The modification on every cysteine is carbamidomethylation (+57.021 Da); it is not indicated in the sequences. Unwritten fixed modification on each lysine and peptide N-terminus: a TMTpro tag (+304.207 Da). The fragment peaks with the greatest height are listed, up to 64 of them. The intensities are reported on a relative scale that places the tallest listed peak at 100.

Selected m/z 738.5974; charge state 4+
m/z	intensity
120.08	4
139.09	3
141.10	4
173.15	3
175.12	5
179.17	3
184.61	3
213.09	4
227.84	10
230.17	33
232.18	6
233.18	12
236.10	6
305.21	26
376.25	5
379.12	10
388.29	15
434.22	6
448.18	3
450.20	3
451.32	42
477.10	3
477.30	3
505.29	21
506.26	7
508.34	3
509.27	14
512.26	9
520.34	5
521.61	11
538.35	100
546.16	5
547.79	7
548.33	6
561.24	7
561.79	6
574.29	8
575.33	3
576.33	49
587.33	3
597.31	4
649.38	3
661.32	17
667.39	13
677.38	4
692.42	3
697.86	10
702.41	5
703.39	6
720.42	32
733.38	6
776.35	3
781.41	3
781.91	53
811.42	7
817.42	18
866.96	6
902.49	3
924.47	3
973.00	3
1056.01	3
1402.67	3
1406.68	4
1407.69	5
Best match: AEAPS(+79.97)S(+79.97)PDVAPAGKEDSPSASGR (confidence 0.99)
PTMs: phosphorylation on S5 and phosphorylation on S6
Elemental formula: C105[13C]14H195N29[15N]4O49P2
Share of listed intensity explained: 37%
Bonds covered: 14 of 22
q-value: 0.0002
Taxon: Homo sapiens
Neutral mass: 2950.360 Da
Peaks accounted for: {"y(1)+": 175.12, "cleaved tag": 305.21, "b(1)+": 376.25, "a(2)+": 477.30, "b(2)+": 505.29, "y(13)+++": 521.61, "a(3)+": 548.33, "y(6)+": 574.29, "b(3)+": 576.33, "y(7)+": 661.32, "int KED": 677.38, "y(11)++": 697.86, "y(12)++": 733.38, "y(8)+": 776.35, "y(13)++": 781.91, "y(14)++": 817.42, "y(15)++": 866.96, "int PAGKED": 902.49, "y(16)++": 924.47, "y(17)++": 973.00}

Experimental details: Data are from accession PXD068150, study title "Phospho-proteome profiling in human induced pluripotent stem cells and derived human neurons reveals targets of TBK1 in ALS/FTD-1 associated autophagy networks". Species of origin: Homo sapiens. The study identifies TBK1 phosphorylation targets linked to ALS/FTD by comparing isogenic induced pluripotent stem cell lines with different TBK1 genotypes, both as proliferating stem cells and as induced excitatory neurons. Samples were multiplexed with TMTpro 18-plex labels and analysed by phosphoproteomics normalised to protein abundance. Recorded for this sample: method: TMTpro 18-plex, Orbitrap HCD MS2. Enzymatic digestion was performed using trypsin. Fragment ions were generated by HCD.